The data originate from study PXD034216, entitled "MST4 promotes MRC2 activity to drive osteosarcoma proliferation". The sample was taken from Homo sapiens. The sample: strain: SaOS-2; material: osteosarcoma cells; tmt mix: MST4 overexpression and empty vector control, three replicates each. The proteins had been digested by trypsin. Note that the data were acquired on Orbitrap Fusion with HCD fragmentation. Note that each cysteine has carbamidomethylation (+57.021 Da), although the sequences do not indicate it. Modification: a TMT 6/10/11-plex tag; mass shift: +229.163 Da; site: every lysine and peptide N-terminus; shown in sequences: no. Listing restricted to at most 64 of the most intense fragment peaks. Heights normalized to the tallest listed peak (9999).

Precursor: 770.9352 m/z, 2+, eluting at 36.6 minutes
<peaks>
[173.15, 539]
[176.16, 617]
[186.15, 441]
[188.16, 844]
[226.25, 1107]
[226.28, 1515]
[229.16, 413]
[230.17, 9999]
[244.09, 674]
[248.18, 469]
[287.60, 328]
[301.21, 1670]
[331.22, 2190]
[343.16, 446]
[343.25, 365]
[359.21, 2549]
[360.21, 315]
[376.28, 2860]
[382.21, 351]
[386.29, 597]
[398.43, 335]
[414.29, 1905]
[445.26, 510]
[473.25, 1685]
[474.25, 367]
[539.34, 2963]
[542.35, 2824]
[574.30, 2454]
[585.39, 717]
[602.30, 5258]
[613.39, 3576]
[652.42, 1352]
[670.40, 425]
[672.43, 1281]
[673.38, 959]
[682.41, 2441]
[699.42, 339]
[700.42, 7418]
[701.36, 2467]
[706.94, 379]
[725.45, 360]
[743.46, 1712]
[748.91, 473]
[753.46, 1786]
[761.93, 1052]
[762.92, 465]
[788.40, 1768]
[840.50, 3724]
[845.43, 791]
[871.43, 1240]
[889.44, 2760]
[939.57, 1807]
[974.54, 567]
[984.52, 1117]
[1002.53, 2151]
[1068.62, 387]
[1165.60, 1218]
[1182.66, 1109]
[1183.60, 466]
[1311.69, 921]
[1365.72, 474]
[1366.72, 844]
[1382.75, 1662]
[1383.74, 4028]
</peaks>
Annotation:
y1	376.28
y2	539.34
y3	652.42
y4	753.46
y5	840.50
y6	939.57
y7	1068.62
y8	1182.66
b1	359.21
b2	473.25
b3	602.30
b4	701.36
b5	788.40
b6	889.44
b7	1002.53
b8	1165.60
b6-H2O	871.43
b7-H2O	984.52
a1	331.22
a2	445.26
a3	574.30
a4	673.38
a7	974.54
precursor-H2O²⁺	761.93
int. NE	244.09
int. NEV	343.16
cleaved tag	230.17
Best hit: ENEVSTLYK, probability 99%
Molecular formula: C63[13C]8H115N13[15N]2O22 | Theoretical neutral mass: 1539.8550 Da | Backbone bonds with an ion: 8 of 8 | Species: Homo sapiens | Precursor neutral mass: 1539.856 Da